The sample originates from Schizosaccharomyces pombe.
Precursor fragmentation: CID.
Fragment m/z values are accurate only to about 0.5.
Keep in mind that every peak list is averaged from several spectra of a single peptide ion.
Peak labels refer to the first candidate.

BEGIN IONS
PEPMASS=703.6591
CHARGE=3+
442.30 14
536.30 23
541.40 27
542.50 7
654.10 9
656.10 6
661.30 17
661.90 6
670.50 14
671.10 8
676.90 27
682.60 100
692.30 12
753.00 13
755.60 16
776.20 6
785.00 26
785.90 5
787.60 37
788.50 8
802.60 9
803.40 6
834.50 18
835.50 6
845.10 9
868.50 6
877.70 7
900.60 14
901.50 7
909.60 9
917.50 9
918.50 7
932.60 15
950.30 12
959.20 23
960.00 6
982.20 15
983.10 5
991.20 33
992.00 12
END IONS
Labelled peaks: y4 442.30, b4 536.30, y5 541.40, y5 iso1 542.50, b11++ 654.10, y17+++ or y12-H2O++ 661.30, y12++ 670.50, b13++ 785.00, y14++ 787.60, b14++ 834.50, y15++ 845.10, y16-H2O++ or y8-NH3 900.60, y16++ 909.60, y8 917.50, y8 iso1 918.50, b16++ 932.60, b17++ or y17-H2O++ 982.20, y17++ 991.20
Top candidate: KYEDM(+15.99)SPSTHNM(+15.99)DVPVVK (firm)
Modifications: oxidation on M5 and oxidation on M12
Molecular formula: C89H141N23O32S2
Matched intensity: 50%
Cleavages seen: 10 of 17